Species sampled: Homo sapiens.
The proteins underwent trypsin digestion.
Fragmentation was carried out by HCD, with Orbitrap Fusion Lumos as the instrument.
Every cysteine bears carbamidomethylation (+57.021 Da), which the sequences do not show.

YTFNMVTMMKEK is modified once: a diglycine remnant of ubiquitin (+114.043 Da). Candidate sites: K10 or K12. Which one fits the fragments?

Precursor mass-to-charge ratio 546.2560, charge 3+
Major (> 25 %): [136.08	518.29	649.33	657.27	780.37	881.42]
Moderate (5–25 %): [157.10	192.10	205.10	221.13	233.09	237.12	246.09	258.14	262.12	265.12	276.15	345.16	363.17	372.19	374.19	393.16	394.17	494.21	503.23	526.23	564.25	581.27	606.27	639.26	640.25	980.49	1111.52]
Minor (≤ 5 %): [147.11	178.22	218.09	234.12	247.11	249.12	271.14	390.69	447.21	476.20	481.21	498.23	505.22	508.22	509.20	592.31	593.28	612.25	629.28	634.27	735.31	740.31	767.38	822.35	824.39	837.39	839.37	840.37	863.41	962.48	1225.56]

ion(s): y1 at 147.11 and y2 at 276.15 | fits: K10 | does not fit: K12. The modification lies on K10, hence YTFNMVTMMK[GG]EK.

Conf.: 99%
Interpreted peaks: 881.42 [y6], 649.33 [y4], 780.37 [y5], 518.29 [y3], 136.08 [imm Y], 657.27 [b5], 526.23 [b4], 262.12 [int. FN], 237.12 [a2], 980.49 [y7], 265.12 [b2], 363.17 [int. TFN], 393.16 [int. FNM], 639.26 [b5-H2O], 205.10 [int. TM-CO], 372.19 [int. K[GG]E], 503.23 [int. MK[GG]E], 1111.52 [y8], 374.19 [int. MK[GG]], 276.15 [y2], 221.13 [int. TF-CO], 233.09 [int. TM], 640.25 [b5-NH3], 494.21 [int. TFNM], 258.14 [y2-H2O], 394.17 [b3-H2O], 606.27 [int. TMMK[GG]], 345.16 [int. NMV], 246.09 [int. NM], 505.22 [int. MMK[GG]], 863.41 [y6-H2O], 839.37 [b7-H2O], 1225.56 [y9], 247.11 [b2-H2O], 509.20 [b4-NH3], 498.23 [a4], 508.22 [b4-H2O], 249.12 [int. TF], 962.48 [y7-H2O], 629.28 [a5], 634.27 [int. MMK[GG]E], 147.11 [y1], 234.12 [int. FN-CO], 218.09 [int. NM-CO], 390.69 [y5++], 840.37 [b7-NH3]